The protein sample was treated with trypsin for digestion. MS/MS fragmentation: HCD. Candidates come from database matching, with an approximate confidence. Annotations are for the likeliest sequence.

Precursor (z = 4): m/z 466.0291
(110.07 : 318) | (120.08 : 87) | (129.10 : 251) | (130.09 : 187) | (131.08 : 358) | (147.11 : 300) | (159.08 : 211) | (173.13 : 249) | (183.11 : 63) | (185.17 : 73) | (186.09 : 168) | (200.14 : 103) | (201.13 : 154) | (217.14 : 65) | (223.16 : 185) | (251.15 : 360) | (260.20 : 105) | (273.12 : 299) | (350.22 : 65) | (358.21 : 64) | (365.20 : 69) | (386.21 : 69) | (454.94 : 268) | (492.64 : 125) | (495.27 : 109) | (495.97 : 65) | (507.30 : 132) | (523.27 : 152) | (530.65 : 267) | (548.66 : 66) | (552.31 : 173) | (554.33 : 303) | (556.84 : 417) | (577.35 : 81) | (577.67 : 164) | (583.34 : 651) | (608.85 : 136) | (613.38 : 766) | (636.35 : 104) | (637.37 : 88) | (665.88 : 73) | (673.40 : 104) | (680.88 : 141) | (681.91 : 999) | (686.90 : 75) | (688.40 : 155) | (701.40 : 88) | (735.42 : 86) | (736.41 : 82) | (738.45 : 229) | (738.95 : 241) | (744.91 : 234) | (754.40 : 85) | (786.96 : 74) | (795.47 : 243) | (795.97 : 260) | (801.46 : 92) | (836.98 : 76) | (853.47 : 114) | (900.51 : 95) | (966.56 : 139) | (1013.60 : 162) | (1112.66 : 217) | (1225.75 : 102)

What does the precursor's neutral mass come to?
1860.087 Da, where the mass equals 4 times (m/z − 1.00728).

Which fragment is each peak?
  147.11 y1 +K
  260.20 y2 +L
  900.51 y7
  1013.60 y8 +L
  507.30 y8^2
  1112.66 y9 +V
  556.84 y9^2
  1225.75 y10 +L
  613.38 y10^2
  681.91 y11^2 +H
  454.94 y11^3
  738.45 y12^2 +L
  492.64 y12^3
  795.47 y13^2 +N
  530.65 y13^3
  554.33 y14^3 +A
  583.34 y15^3 +S
  201.13 b2 +LS
  386.21 b4 +AN
  636.35 b6 +LH
  801.46 b14^2
  129.10 y1-H2O
  130.09 y1-NH3
  673.40 y11-NH3^2
  786.96 y13-NH3^2
  183.11 b2-H2O
  173.13 a2
  358.21 a4
  131.08 int. SA-CO
  159.08 int. SA
  186.09 int. AN
  223.16 int. LH-CO
  251.15 int. LH
  273.12 int. SAN
  350.22 int. HLV
  365.20 int. NLH
  110.07 immonium H
  738.95 y12^2+i
  795.97 y13^2+i

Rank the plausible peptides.
LSANLHLVLNRQNQLK
Chance of being right: 99%
Close rivals: none